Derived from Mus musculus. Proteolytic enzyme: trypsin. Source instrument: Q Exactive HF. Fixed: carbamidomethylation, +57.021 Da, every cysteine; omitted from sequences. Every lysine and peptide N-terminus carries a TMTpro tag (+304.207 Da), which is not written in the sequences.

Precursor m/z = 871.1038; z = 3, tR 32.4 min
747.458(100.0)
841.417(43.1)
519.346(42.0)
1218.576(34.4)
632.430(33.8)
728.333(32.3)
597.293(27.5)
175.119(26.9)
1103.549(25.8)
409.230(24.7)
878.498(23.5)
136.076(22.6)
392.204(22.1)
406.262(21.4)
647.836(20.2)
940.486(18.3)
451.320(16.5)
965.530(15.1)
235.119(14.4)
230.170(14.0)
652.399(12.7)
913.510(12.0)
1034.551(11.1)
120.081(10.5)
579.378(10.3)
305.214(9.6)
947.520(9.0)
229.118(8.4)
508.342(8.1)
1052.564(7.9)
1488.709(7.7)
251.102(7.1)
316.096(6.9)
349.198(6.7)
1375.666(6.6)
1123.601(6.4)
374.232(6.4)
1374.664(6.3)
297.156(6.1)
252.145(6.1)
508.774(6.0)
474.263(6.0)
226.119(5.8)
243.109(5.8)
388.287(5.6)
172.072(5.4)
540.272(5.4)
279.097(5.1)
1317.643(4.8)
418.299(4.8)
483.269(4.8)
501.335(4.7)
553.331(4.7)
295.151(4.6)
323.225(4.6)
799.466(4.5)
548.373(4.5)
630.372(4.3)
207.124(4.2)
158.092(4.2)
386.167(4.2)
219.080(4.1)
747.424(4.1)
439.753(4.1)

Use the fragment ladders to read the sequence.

The precursor sits at m/z 871.1038 with charge 3+, so the neutral mass is 2610.290 Da.

y series, read from the C-terminus, beginning at water plus a proton (19.018):
y1 175.119: +156.101 = R
y3 409.230: +234.111 = a gap that could be A + Y, or F + S, or H + P
y4 540.272: +131.042 = M
y5 597.293: +57.021 = G
y6 728.333: +131.040 = M
y7 841.417: +113.084 = L/I
y8 940.486: +99.069 = V
y9 1103.549: +163.063 = Y
y10 1218.576: +115.027 = D
y11 1317.643: +99.067 = V
y12 1374.664: +57.021 = G
y13 1488.709: +114.045 = N
Difference between MH+ and the last y ion: 1122.59 = an open gap

The b ions, taken from the N-terminus, build up from a proton (1.007):
b1 406.262: +405.255 = T with the terminal +304.21
b2 519.346: +113.084 = L/I
b3 632.430: +113.084 = L/I
b4 747.458: +115.028 = D
b5 878.498: +131.040 = M
b6 965.530: +87.032 = S
b7 1052.564: +87.034 = S
b8 1123.601: +71.037 = A

From these steps alone: TLLDMSSANGVDYVLMGM(234.111 Da)R. Any L could be I.

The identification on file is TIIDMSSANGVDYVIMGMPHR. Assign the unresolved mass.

234.111 Da is PH, whose residues add up to 234.112.
Total: 2610.293 Da calculated, 2610.290 Da from the precursor.

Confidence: 99%
Fragment annotation: 136.076: imm(Y), 158.092: y1-NH3, 172.072: internal NG, 175.119: y1, 207.124: internal PH-CO, 219.080: internal MS, 229.118: internal ID, 235.119: internal PH, 243.109: internal ANG, 251.102: internal DY-CO, 279.097: internal DY, 295.151: y2-NH3, 305.214: cleaved tag, 386.167: internal NGVD, 392.204: y3-NH3, 406.262: b1, 409.230: y3, 501.335: b2-H2O, 519.346: b2, 540.272: y4, 597.293: y5, 632.430: b3, 728.333: y6, 747.458: b4, 841.417: y7, 878.498: b5, 940.486: y8, 947.520: b6-H2O, 965.530: b6, 1034.551: b7-H2O, 1052.564: b7, 1103.549: y9, 1123.601: b8, 1218.576: y10, 1317.643: y11, 1374.664: y12, 1375.666: y12 isotope, 1488.709: y13